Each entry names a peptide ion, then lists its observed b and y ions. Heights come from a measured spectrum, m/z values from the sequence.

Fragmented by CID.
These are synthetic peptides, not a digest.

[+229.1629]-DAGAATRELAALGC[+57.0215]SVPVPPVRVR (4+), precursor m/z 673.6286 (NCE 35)
265.1821 1 y4^2
274.1874 2 y2
313.7085 7 y5^2
345.1971 17 b1
362.2348 48 y6^2
369.2328 3 y10^3
411.7690 1 y7^2
416.2343 4 b2
422.5764 1 y11^3
430.2885 2 y3
436.7430 5 b7^2
441.5836 2 y12^3
460.2954 34 y8^2
473.2557 5 b3
479.2783 2 y13^3
501.2643 9 b8^2
502.9573 2 y14^3
509.8297 3 y9^2
526.6364 2 y15^3
529.3569 13 y4
544.2928 12 b4
553.3456 5 y10^2
557.8063 15 b9^2
564.3310 3 y16^3
593.3249 30 b10^2
607.3452 7 y17^3
615.3300 17 b5
626.4097 23 y5
628.8434 70 b11^2
633.3610 8 y11^2
659.3789 32 y18^3
661.8717 25 y12^2
685.3855 48 b12^2
693.0615 7 y19^3
713.8962 47 b13^2
716.3776 9 b6
718.4138 15 y13^2
723.4624 78 y6
740.4196 5 y21^3
753.9323 21 y14^2
759.4267 10 y22^3
783.1058 63 y23^3
789.4509 23 y15^2
793.9116 25 b14^2
806.7757 30 b22^3
822.5308 18 y7
837.4276 100 b15^2
839.7985 18 b23^3
845.9929 71 y16^2
872.4788 5 b7
886.9618 84 b16^2
910.5142 19 y17^2
919.5836 62 y8
935.4882 8 b17^2
985.0223 16 b18^2
988.5648 1 y18^2
1001.5214 2 b8
1018.6520 3 y9
1074.6072 1 y20^2
1082.0751 1 b20^2
1105.6841 1 y10
1110.1257 1 y21^2
1114.6053 1 b9
1131.6094 1 b21^2
1185.6425 2 b10
1256.6797 2 b11
1369.7637 1 b12

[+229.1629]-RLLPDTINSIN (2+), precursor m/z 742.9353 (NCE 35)
246.1448 7 y2
386.2713 11 b1
412.7632 71 b5^2
463.2870 4 b6^2
499.3554 11 b2
519.8291 14 b7^2
612.4395 82 b3
620.3666 50 b9^2
661.3515 21 y6
709.4922 4 b4
824.5192 100 b5
873.4312 32 y8
925.5668 7 b6
986.5153 4 y9
1239.7258 32 b9

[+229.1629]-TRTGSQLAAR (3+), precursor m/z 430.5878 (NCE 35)
159.1002 3 y3^2
175.1190 32 y1
215.6423 3 y4^2
244.1631 5 b2^2
246.1561 8 y2
279.6715 2 y5^2
294.6870 3 b3^2
317.1932 28 y3
323.1977 5 b4^2
331.2179 4 b1
351.6983 10 y7^2
366.7137 14 b5^2
402.2221 10 y8^2
480.2727 4 y9^2
487.3190 35 b2
522.8036 100 b8^2
558.3358 84 y5
588.3667 2 b3
645.3881 4 b4
702.3893 8 y7
732.4202 2 b5
803.4370 4 y8
860.4788 1 b6

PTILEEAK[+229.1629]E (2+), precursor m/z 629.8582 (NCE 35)
199.1077 2 b2
312.1918 6 b3
425.2758 7 b4
474.2660 2 y6^2
505.3183 19 y2
530.8080 3 y7^2
554.3184 10 b5
556.3317 100 b8^2
576.3555 19 y3
581.3318 9 y8^2
683.3610 7 b6
705.3980 18 y4
754.3981 7 b7
834.4406 20 y5
947.5247 12 y6
1060.6088 4 y7

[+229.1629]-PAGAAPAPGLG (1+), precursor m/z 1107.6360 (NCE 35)
343.1976 6 y4
398.2601 13 b2
455.2816 29 b3
511.2875 5 y6
526.3187 63 b4
582.3246 4 y7
597.3558 100 b5
694.4086 9 b6
765.4457 52 b7
919.5199 5 b9
1032.6040 3 b10

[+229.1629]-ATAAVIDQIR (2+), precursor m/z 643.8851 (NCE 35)
288.2030 3 y2
301.2073 18 b1
322.6899 2 y5^2
402.2550 15 b2
416.2616 94 y3
473.2921 24 b3
531.2885 6 y4
544.3292 72 b4
643.3976 22 b5
644.3726 10 y5
743.4410 12 y6
756.4817 31 b6
814.4781 16 y7
871.5087 100 b7
885.5153 20 y8
986.5629 35 y9
999.5672 22 b8
1112.6512 10 b9

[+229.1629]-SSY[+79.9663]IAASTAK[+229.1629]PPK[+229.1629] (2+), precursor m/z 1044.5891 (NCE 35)
376.2757 40 y1
404.2343 2 b2
473.3285 12 y2
570.3813 95 y3
593.8817 1 y7^2
629.4002 5 y8^2
647.2639 4 b3
721.4608 3 y10^2
759.9021 5 b10^2
760.3480 10 b4
808.4285 4 b11^2
831.3851 17 b5
842.9756 5 y11^2
856.9549 7 b12^2
886.4916 11 y12^2
902.4222 20 b6
927.6392 29 y4
989.4542 19 b7
998.6763 23 y5
1099.7240 7 y6
1161.5391 4 b9
1186.7560 15 y7
1257.7931 9 y8
1328.8302 8 y9
1441.9143 4 y10
1518.7969 100 b10
1615.8497 2 b11
1684.9440 1 y11
1712.9025 2 b12

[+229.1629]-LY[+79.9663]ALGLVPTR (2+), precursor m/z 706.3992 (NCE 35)
276.1666 1 y2
343.2543 7 b1
373.2194 53 y3
472.2878 30 y4
585.3719 9 y5
586.2839 7 b2
642.3933 20 y6
657.3210 62 b3
755.4774 7 y7
770.4051 18 b4
826.5145 10 y8
827.4266 20 b5
940.5106 53 b6
1039.5791 100 b7
1069.5442 16 y9
1237.6794 4 b9

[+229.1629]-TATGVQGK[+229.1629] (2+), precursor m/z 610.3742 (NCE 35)
331.2179 45 b1
359.2265 2 y5^2
376.2757 27 y1
402.2550 53 b2
433.2972 83 y2
445.2689 2 y7^2
503.3027 54 b3
560.3242 55 b4
561.3558 98 y3
659.3926 65 b5
660.4242 34 y4
717.4457 84 y5
787.4511 53 b6
818.4933 88 y6
844.4726 18 b7
889.5305 100 y7

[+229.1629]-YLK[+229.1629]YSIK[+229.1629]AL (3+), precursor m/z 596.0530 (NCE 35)
393.2336 39 b1
432.2914 68 b3^2
506.3176 28 b2
513.8231 68 b4^2
557.3391 100 b5^2
560.3969 68 y3
613.8811 37 b6^2
640.9208 63 y7^2
673.4810 32 y4
697.4628 79 y8^2
760.5130 58 y5
792.5101 7 b7^2
828.0286 7 b8^2
863.5755 5 b3
923.5764 39 y6
1026.6388 4 b4
1113.6709 4 b5
1226.7549 7 b6

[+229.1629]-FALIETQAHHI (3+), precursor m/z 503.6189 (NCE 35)
269.1608 13 y2
303.1613 3 y5^2
353.6852 18 y6^2
377.2386 2 b1
406.2197 14 y3
418.2065 12 y7^2
448.2757 16 b2
474.7485 9 y8^2
477.2568 35 y4
531.2905 1 y9^2
561.3598 100 b3
605.3154 18 y5
620.8480 15 b9^2
674.4438 57 b4
689.3774 43 b10^2
706.3631 43 y6
803.4865 31 b5
835.4057 22 y7
904.5341 4 b6
948.4897 2 y8
1103.6299 1 b8